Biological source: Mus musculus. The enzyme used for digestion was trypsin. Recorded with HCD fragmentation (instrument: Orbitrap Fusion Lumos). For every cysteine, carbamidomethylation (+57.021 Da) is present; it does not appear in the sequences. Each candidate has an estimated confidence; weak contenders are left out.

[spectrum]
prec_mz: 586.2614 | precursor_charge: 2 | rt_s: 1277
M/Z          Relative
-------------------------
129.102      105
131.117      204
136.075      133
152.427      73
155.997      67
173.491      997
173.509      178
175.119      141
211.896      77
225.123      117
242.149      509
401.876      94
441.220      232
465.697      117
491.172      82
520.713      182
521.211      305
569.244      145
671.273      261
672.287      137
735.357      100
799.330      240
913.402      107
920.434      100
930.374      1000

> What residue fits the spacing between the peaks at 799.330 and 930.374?
They sit 131.044 apart, and that matches methionine (M) (residue mass 131.040).

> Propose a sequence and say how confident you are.
LQMQDDHER
Confidence: confident
Runners-up: n/a

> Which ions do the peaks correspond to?
175.119 → y1 +R
441.220 → y3 +HE
671.273 → y5 +DD
799.330 → y6 +Q
930.374 → y7 +M
242.149 → b2 +LQ
520.713 → y8-18^2
521.211 → y8-17^2
225.123 → b2-17